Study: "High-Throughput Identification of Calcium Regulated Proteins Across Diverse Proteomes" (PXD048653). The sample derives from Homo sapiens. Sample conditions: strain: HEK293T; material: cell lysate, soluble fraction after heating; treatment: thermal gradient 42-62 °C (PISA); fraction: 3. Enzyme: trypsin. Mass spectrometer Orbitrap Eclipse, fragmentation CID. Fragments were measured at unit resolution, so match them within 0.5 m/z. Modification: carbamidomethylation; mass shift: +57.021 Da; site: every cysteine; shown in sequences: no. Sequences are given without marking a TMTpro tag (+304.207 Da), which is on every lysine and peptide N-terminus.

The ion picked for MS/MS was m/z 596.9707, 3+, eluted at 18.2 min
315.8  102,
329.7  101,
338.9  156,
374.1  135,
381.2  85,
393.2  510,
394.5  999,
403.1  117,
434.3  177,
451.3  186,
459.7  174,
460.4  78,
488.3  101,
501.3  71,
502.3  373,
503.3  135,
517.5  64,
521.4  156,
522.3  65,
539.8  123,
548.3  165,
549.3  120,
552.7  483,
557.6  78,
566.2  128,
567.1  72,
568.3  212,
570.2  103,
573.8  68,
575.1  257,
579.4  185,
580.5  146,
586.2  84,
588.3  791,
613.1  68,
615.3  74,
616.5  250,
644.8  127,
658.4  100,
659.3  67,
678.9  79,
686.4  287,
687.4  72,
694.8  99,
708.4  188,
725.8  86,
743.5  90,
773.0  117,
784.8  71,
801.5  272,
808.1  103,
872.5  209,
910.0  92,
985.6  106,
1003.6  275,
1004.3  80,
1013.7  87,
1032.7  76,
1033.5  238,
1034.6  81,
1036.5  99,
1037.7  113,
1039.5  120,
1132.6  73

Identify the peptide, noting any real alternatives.
ESHEMGQALQQAR, 99%

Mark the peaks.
{"b(4)^2": 394.5, "b(8)^2": 588.3, "b(7)^2": 552.7, "y(4)": 502.3, "y(6)": 686.4, "b(10)^2": 708.4, "b(1)": 434.3, "b(5)^2": 459.7, "b(2)": 521.4, "y(3)": 374.1, "y(10)^2": 566.2, "b(12)^2": 808.1, "b(3)^2": 329.7, "b(6)^2": 488.3, "b(3)": 658.4, "y(5)": 615.3, "y(6) iso1": 687.4, "b(2) iso1": 522.3}

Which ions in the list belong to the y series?
y3, y4, y5, y6 and y10.

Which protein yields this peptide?
Sperm-associated antigen 5 (SPAG5, Q96R06), residues 489 to 501.